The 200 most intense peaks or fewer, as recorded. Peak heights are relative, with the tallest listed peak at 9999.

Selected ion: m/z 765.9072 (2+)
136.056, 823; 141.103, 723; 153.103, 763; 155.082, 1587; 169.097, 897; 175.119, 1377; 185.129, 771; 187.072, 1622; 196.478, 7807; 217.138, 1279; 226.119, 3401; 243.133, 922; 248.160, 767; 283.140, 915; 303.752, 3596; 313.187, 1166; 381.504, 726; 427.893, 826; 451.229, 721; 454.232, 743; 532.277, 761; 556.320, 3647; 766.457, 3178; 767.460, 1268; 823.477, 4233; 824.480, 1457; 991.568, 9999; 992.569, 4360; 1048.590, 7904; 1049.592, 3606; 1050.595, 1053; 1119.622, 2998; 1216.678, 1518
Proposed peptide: GEAGPAGPAGPIGPVGAR (very likely, 90%)
Theoretical neutral mass: 1529.7950 Da | Explained intensity: 67% | Cleavages seen: 8 of 17 | Observed mass: 1529.800 Da | Order not fixed by the main ion series: G1-E2, A3-G4, P8-A9, G10-I12, G13-A17
Peak identities: 175.119 is y1 | 556.320 is y6 | 823.477 is y9 | 991.568 is y11 | 1048.590 is y12 | 1119.622 is y13 | 1216.678 is y14 | 187.072 is b2 | 141.103 is int PA-CO | 155.082 is int GP | 169.097 is int PA | 226.119 is int AGP | 283.140 is int GPAG | 451.229 is int PAGPAG | 824.480 is y9 isotope | 992.569 is y11 isotope | 1049.592 is y12 isotope | 1050.595 is y12 2nd isotope

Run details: organism=Equus caballus. Sample conditions: material: dental pulp of cheek tooth; extract: guanidine hydrochloride extract. Proteins were cut into peptides with trypsin. Instrument: Q Exactive HF.